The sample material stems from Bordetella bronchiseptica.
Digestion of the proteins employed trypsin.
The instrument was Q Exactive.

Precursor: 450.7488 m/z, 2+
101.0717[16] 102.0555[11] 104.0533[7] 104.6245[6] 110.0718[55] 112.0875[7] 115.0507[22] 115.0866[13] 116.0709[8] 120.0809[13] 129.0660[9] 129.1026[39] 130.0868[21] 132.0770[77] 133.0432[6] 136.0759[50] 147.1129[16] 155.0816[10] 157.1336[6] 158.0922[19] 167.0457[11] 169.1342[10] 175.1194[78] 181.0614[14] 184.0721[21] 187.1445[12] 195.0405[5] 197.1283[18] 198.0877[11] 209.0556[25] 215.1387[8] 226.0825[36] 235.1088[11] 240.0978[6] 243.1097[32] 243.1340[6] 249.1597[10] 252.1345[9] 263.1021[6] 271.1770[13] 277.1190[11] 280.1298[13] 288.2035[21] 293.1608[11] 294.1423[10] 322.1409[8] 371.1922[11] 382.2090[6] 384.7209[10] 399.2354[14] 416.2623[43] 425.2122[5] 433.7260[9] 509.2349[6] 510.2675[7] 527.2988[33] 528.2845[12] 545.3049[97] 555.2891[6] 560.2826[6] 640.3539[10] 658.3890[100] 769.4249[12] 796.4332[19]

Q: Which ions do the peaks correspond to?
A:
175.1194 y1 +R
288.2035 y2 +L
416.2623 y3 +Q
545.3049 y4 +E
658.3890 y5 +L
243.1097 b2 +NQ
158.0922 y1-NH3
271.1770 y2-NH3
399.2354 y3-NH3
527.2988 y4-H2O
769.4249 y6-NH3
384.7209 y6-H2O++
226.0825 b2-NH3
215.1387 LE-CO internal
243.1340 LE internal
371.1922 QLE internal
101.0717 imm. Q
102.0555 imm. E
112.0875 imm. R-NH3

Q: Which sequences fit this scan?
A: {"NQLEQLR": 0.99}

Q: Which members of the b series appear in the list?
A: b2.

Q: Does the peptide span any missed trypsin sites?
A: None.

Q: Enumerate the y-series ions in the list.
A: y1, y2, y3, y4 and y5.

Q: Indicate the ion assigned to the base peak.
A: mz=658.3890; ion=y5; description=the last 5 residues (LEQLR), charge 1+